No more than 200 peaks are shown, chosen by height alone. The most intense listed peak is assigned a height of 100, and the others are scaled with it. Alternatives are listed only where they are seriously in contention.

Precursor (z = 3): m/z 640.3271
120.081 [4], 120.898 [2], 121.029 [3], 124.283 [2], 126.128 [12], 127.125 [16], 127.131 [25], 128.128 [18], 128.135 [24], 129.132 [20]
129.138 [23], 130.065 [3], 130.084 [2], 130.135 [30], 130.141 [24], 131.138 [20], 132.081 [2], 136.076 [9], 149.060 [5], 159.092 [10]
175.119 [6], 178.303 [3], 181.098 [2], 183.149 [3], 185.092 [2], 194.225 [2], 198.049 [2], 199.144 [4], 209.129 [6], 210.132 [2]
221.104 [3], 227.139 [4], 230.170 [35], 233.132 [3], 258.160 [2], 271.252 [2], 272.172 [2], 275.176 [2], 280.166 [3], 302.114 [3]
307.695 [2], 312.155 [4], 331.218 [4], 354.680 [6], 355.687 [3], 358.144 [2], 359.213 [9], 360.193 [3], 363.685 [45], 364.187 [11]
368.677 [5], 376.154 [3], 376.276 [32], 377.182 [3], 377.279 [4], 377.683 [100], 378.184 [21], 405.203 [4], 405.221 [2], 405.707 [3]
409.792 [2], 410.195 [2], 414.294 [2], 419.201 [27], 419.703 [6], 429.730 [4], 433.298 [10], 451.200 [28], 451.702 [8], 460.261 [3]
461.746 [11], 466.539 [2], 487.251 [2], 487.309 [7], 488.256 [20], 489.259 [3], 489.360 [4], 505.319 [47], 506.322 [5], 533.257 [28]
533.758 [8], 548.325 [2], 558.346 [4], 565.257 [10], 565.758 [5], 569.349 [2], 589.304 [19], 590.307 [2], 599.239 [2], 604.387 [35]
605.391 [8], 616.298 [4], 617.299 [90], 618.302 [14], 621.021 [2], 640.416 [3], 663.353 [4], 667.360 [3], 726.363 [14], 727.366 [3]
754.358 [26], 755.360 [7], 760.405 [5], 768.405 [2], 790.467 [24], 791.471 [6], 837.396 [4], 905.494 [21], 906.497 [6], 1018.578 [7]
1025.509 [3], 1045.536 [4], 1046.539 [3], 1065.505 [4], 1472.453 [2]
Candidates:
* (tmt)-EEEHM(ox)IDWVEK(tmt) (0.99)
Elemental formula: C79[13C]8H133N17[15N]2O27S | Monoisotopic mass: 1917.9548 Da | Mass error: +2.4 ppm | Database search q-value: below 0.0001 | Protein match: ATP synthase peripheral stalk subunit b, mitochondrial (Atp5pb, Q9CQQ7) | Organism: Mus musculus | Order not shown by the fragments: none
Marked peaks: 376.276 y1, 505.319 y2, 604.387 y3, 790.467 y4, 905.494 y5, 1018.578 y6, 359.213 b1, 488.256 b2, 617.299 b3, 754.358 b4, 377.683 b4++, 451.200 b5++, 565.257 b7++, 487.309 y2-H2O, 368.677 b4-H2O++, 837.396 b5-CH4SO, 1065.505 b7-CH4SO, 331.218 a1, 460.261 a2, 589.304 a3, 726.363 a4, 302.114 int DW, 376.154 int M(ox)ID, 159.092 imm(W), 230.170 tag ion, 126.128 reporter ion, 127.125 reporter ion, 127.131 reporter ion, 128.128 reporter ion, 128.135 reporter ion, 129.132 reporter ion, 129.138 reporter ion, 130.135 reporter ion, 130.141 reporter ion, 131.138 reporter ion, 377.279 y1 M+1, 378.184 b4++ M+1, 451.702 b5++ M+1, 489.259 b2 M+1, 506.322 y2 M+1, 565.758 b7++ M+1, 590.307 a3 M+1, 605.391 y3 M+1, 618.302 b3 M+1, 727.366 a4 M+1, 755.360 b4 M+1, 791.471 y4 M+1, 906.497 y5 M+1

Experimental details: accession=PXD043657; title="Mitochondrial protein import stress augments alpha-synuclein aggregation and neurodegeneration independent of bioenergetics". organism=Mus musculus. Conditions of this sample: material: spinal cord, Triton X-100 insoluble fraction; extract: 0.5% Triton X-100 insoluble fraction. The digestion used trypsin. The mass spectrometer was Orbitrap Fusion Lumos.